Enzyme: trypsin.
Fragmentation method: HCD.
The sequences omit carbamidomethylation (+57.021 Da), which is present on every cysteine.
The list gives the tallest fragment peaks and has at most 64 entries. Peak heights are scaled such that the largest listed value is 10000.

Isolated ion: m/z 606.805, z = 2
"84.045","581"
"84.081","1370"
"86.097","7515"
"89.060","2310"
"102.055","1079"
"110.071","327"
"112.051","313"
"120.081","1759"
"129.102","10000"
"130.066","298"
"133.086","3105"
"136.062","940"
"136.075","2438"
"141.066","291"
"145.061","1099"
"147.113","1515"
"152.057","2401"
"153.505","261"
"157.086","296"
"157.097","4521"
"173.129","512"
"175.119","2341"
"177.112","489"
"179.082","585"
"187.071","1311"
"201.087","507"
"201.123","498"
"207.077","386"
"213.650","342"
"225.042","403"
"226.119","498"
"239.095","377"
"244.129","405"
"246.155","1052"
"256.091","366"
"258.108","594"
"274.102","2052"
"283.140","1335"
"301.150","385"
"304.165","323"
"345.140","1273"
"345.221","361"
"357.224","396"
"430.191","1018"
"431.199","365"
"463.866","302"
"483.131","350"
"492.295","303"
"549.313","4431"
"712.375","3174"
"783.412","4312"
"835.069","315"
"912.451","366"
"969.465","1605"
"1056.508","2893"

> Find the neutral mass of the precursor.
Using (m/z − 1.00728) × 2, the mass is 1211.595 Da.

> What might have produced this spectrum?
(carb)-LSGEAYGFVAR
Match confidence: near certain

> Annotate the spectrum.
84.045 E-H2O immonium; 86.097 L/I immonium; 102.055 E immonium; 120.081 F immonium; 129.102 a1; 136.075 Y immonium; 145.061 SG internal; 157.097 b1; 175.119 y1; 187.071 GE internal; 201.087 EA internal; 226.119 b2-H2O; 244.129 b2; 246.155 y2; 256.091 SGE-H2O internal; 258.108 GEA internal; 274.102 SGE internal; 283.140 b3-H2O; 301.150 b3; 304.165 GFV internal; 345.140 SGEA internal; 345.221 y3; 430.191 b4; 492.295 y4; 549.313 y5; 712.375 y6; 783.412 y7; 912.451 y8; 969.465 y9; 1056.508 y10

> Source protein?
von Willebrand factor (VWF, P04275), residues 129 to 139.